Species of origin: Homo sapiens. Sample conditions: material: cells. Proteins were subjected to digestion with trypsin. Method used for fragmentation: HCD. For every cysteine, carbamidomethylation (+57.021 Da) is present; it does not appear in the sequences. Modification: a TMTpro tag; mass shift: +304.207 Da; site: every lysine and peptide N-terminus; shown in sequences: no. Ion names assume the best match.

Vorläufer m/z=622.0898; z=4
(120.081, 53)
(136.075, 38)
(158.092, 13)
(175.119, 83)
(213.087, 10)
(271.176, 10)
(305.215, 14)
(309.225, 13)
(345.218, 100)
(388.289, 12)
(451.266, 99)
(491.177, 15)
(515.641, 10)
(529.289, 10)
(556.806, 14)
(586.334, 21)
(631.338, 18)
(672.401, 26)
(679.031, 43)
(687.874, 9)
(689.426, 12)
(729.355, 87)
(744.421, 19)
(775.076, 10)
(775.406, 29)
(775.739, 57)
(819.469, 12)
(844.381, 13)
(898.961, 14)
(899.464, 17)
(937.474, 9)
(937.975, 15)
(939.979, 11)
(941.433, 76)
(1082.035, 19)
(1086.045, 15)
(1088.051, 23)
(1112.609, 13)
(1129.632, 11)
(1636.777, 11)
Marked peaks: 120.081 imm(F), 136.075 imm(Y), 158.092 y1-NH3, 175.119 y1, 213.087 int PD, 271.176 y2-NH3, 305.215 tag ion, 345.218 b3++, 451.266 y3, 491.177 int PDYD, 515.641 b7+++, 556.806 b6++, 586.334 b9+++, 672.401 b3-NH3, 679.031 b11+++, 689.426 b3, 729.355 y5, 819.469 b4-NH3, 844.381 y6, 898.961 y11++, 899.464 y11++ 13C, 941.433 y7, 1112.609 b6
Leading candidate: RLDFFEKPDYDYLR
Estimated confidence: 99%
Could also be: none
Molecular formula: C104[13C]14H175N23[15N]4O31 | Calculated mass: 2484.3298 Da | Share of listed intensity explained: 73% | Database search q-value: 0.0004 | Residues whose order the peaks leave open: R1-D3, F4-E6, Y10-D11, Y12-L13